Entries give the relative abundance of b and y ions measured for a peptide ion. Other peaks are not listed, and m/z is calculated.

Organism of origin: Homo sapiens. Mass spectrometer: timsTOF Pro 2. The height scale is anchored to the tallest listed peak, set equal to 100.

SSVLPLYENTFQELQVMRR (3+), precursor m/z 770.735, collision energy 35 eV
Mz 274.140 Int 37 b3
Mz 387.224 Int 22 b4
Mz 466.261 Int 35 y7^2
Mz 484.277 Int 20 b5
Mz 654.348 Int 21 y10^2
Mz 857.422 Int 31 y13^2
Mz 913.965 Int 39 y14^2
Mz 962.491 Int 100 y15^2
Mz 1003.509 Int 56 b9
Mz 1019.033 Int 62 y16^2

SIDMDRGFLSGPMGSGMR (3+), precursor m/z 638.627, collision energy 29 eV
Mz 316.150 Int 40 b3
Mz 368.167 Int 100 y7^2
Mz 396.678 Int 47 y8^2
Mz 440.194 Int 10 y9^2
Mz 450.213 Int 10 y4
Mz 461.708 Int 49 b8^2
Mz 496.736 Int 92 y10^2
Mz 507.234 Int 51 y5
Mz 590.277 Int 10 b11^2
Mz 638.275 Int 23 y6
Mz 676.832 Int 20 y13^2
Mz 718.319 Int 48 b6
Mz 734.345 Int 24 y14^2
Mz 735.328 Int 11 y7
Mz 775.340 Int 55 b7
Mz 776.350 Int 11 b15^2
Mz 792.349 Int 20 y8
Mz 799.865 Int 11 y15^2
Mz 857.379 Int 55 y16^2
Mz 879.381 Int 82 y9
Mz 922.409 Int 38 b8
Mz 992.465 Int 48 y10
Mz 1035.493 Int 22 b9
Mz 1122.525 Int 10 b10
Mz 1179.546 Int 41 b11

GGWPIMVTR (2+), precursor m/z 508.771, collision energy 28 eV
Mz 276.167 Int 20 y2
Mz 301.130 Int 35 b3
Mz 375.235 Int 25 y3
Mz 398.182 Int 8 b4
Mz 506.276 Int 51 y4
Mz 619.360 Int 29 y5
Mz 716.412 Int 100 y6

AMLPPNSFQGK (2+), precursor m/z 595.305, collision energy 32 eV
Mz 479.261 Int 100 y4
Mz 680.336 Int 32 y6
Mz 777.389 Int 34 y7
Mz 858.418 Int 13 b8
Mz 874.442 Int 64 y8
Mz 987.526 Int 50 y9

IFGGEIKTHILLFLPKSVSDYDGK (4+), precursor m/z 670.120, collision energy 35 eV
Mz 492.269 Int 79 b9^2
Mz 548.269 Int 96 y10^2
Mz 548.811 Int 56 b10^2
Mz 597.251 Int 73 y5
Mz 605.353 Int 100 b11^2
Mz 678.346 Int 83 y12^2
Mz 870.384 Int 42 y8
Mz 983.531 Int 25 b9
Mz 998.479 Int 46 y9
Mz 1095.532 Int 60 y10
Mz 1209.699 Int 21 b11
Mz 1322.783 Int 56 b12
Mz 1469.851 Int 42 b13

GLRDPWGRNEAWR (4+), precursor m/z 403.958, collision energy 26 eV
Mz 327.214 Int 66 b3
Mz 361.198 Int 44 y2
Mz 416.215 Int 44 y6^2
Mz 432.235 Int 46 y3
Mz 442.241 Int 83 b4
Mz 444.725 Int 95 y7^2
Mz 537.765 Int 41 y8^2
Mz 539.294 Int 37 b5
Mz 586.291 Int 100 y9^2
Mz 591.294 Int 53 b10^2
Mz 675.321 Int 95 y5